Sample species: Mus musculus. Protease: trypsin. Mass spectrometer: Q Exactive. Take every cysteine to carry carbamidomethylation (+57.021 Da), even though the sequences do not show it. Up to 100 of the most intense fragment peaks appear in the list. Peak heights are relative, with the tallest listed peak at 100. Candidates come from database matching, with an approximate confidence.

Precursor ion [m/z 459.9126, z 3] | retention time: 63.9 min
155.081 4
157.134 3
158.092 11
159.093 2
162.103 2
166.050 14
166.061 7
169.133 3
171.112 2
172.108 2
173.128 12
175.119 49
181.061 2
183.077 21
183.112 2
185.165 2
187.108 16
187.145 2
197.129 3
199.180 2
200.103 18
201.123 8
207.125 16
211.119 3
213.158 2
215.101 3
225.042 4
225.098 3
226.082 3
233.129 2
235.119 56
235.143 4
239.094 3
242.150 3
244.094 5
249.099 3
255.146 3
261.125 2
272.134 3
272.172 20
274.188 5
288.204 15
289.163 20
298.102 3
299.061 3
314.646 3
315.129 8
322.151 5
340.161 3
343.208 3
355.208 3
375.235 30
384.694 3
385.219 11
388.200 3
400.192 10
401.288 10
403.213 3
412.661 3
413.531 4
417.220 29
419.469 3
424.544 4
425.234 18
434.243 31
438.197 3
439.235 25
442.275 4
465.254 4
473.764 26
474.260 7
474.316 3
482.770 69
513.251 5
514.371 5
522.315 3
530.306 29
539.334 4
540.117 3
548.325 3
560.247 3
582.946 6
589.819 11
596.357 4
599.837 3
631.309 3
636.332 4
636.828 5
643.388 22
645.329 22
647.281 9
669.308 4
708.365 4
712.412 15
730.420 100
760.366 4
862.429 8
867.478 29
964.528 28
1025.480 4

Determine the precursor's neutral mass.
1376.716 Da, i.e. (m/z − 1.00728) × 3.

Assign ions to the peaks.
175.119: y_1 +R, 289.163: y_3 +GG, 417.220: y_4 +Q, 530.306: y_5 +L, 643.388: y_6 +L, 730.420: y_7 +S, 867.478: y_8 +H, 434.243: y_8++, 964.528: y_9 +P, 482.770: y_9++, 355.208: y_10+++ +V, 589.819: y_11++ +D, 200.103: b_2 +AQ, 315.129: b_3 +D, 158.092: y_1-NH3, 272.134: y_3-NH3, 400.192: y_4-NH3, 712.412: y_7-H2O, 425.234: y_8-H2O++, 473.764: y_9-H2O++, 474.260: y_9-NH3++, 645.329: y_12-NH3++, 183.077: b_2-NH3, 298.102: b_3-NH3, 172.108: a_2, 169.133: internal VP-CO, 173.128: internal SL-CO, 183.112: internal SL-H2O, 187.108: internal DV-CO, 197.129: internal VP, 201.123: internal SL, 207.125: internal PH-CO, 215.101: internal DV, 225.098: internal HS, 235.119: internal PH, 242.150: internal LQ, 244.094: internal QD, 322.151: internal PHS

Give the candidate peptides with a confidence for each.
  AQDVPHSLLQGGR (prob. 99%)